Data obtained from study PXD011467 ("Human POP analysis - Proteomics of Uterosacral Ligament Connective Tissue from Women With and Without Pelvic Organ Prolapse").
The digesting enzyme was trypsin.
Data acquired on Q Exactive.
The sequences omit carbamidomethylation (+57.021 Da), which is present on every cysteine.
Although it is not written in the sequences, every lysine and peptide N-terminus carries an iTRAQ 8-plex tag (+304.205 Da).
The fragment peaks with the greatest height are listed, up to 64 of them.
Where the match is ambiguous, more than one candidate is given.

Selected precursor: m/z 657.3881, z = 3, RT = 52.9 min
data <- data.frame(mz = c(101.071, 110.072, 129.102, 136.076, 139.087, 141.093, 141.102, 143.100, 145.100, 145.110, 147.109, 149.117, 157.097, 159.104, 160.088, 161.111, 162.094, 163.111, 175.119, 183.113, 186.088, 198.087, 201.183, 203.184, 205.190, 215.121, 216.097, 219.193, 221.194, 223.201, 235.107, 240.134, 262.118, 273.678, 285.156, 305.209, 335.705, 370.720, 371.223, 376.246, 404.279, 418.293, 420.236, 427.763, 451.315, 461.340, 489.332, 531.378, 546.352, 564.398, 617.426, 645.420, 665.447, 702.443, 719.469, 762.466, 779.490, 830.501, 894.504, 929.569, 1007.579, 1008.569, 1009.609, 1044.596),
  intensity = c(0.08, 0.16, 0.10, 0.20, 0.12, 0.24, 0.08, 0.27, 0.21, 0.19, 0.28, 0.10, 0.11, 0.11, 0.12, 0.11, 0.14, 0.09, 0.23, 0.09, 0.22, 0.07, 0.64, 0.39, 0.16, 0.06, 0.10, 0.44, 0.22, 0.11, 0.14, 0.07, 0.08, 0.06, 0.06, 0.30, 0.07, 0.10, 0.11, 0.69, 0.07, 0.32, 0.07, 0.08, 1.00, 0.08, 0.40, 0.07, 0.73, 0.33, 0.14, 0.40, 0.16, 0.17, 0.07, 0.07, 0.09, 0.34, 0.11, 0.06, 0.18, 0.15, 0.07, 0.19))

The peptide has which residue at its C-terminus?
K, that is, lysine.

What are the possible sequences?
- AIGVGQVDFNTLK (near certain)

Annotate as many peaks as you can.
y1 = 451.315 | b3 = 546.352 | b1 = 376.246 | b4 = 645.420 | b2 = 489.332 | b6 = 830.501 | y2 = 564.398 | tag ion = 305.209 | b8 = 1044.596 | b5 = 702.443 | y3 = 665.447 | a4 = 617.426 | y4 = 779.490 | a2 = 461.340 | immonium Q = 101.071 | y4-NH3 = 762.466 | VGQ internal = 285.156 | b7 = 929.569